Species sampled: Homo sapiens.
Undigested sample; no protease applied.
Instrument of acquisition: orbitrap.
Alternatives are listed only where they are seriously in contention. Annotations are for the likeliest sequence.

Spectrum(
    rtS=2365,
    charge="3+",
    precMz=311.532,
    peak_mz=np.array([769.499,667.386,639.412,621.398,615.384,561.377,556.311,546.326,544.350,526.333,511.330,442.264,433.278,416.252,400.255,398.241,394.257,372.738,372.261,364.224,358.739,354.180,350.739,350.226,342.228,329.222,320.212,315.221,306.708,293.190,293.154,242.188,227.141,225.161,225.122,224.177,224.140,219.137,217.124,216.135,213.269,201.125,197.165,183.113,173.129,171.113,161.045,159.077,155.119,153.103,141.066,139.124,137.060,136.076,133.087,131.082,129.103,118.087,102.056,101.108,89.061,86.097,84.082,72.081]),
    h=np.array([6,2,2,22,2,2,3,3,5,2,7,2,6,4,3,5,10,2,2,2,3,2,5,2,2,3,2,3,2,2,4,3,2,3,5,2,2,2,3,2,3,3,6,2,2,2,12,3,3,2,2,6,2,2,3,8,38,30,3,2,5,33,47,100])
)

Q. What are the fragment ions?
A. 118.087 y1 +V | 242.188 b2 +KL | 329.222 b3 +S | 416.252 b4 +S | 544.350 b5 +K | 372.738 b7²⁺ +LS | 171.113 y2-H2O | 224.177 b2-H2O | 225.161 b2-NH3 | 398.241 b4-H2O | 526.333 b5-H2O | 639.412 b6-H2O | 320.212 b6-H2O²⁺ | 364.224 b7-NH3²⁺ | 101.108 a1 | 131.082 int(SA-CO) | 141.066 int(SA-H2O) | 159.077 int(SA) | 173.129 int(LS-CO) | 183.113 int(LS-H2O) | 201.125 int(LS) | 216.135 int(SK) | 400.255 int(KLSA) | 72.081 imm. V | 84.082 imm. K-NH3 | 86.097 imm. L/I

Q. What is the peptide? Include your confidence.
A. KLSSKLSAV
Assignment confidence: strong
Lower-ranked matches: KISSKLGSL (very weak)
More than one peptide fits the precursor and some of the fragments.

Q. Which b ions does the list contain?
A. b2, b3, b4, b5 and b7.

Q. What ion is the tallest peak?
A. The peak at m/z 72.081 is assigned to imm. V, which represents the immonium ion of valine.